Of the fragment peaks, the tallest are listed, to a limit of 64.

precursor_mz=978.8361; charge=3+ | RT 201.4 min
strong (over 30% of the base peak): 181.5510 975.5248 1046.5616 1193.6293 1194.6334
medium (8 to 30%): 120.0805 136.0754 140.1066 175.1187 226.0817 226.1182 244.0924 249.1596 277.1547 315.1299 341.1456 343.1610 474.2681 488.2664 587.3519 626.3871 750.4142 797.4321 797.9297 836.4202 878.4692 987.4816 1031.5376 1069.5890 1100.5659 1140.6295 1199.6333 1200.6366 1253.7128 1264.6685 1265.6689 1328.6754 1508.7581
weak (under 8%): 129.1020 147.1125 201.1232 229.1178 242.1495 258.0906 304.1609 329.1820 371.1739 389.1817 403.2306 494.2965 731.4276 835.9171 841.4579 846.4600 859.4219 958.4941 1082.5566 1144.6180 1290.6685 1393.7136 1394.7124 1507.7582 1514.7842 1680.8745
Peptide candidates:
1. AGLSLK[Propionyl]DMDLVEVNEAFAPQYLAVER, probability 90%
Mods: propionylation on K6
Formula: C131H208N32O42S
Error: +0.7 ppm
Bonds covered: 20 of 25
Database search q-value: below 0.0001
Species: Homo sapiens
Observed mass: 2933.486 Da
Order not shown by the fragments: A1-L3, L5-K6, D7-D9
Ion assignments:
975.5248: y8
1194.6334: y10 isotope
1193.6293: y10
1046.5616: y9
244.0924: int. NE
488.2664: y8²⁺
120.0805: imm(F)
1265.6689: y11 isotope
1264.6685: y11
1100.5659: b10
987.4816: b9
1328.6754: b12
175.1187: y1
226.1182: int. PQ
249.1596: int. YL-CO
136.0754: imm(Y)
1200.6366: b11 isotope
750.4142: y6
1199.6333: b11
315.1299: int. NEA
836.4202: b15²⁺ isotope
1508.7581: y13 isotope
277.1547: int. YL
474.2681: y4
626.3871: b6
878.4692: y7
587.3519: y5
226.0817: int. NE-H2O
343.1610: int. EVN
1082.5566: b10-H2O
1394.7124: y24-H2O²⁺
242.1495: b3
389.1817: int. PQY
201.1232: int. LS
835.9171: b15²⁺
329.1820: b4
1507.7582: y13
229.1178: int. DL
958.4941: y8-NH3
304.1609: y2
1393.7136: y12
403.2306: y3

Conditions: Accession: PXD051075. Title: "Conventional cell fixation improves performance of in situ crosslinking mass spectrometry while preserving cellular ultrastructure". Organisms in this study: Escherichia coli and Homo sapiens. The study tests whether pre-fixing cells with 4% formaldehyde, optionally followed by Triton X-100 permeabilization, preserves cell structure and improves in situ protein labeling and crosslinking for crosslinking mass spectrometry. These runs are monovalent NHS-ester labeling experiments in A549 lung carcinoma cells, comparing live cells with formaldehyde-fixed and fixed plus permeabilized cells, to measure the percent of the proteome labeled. Experimental condition: strain: A549; material: cells; treatment: no fixation; dose: 1 mM labeling reagent; time: 30 min labeling; medium: Ham's F-12K with 10% FBS. The sample was digested using trypsin. Recorded with HCD fragmentation (instrument: Orbitrap Eclipse).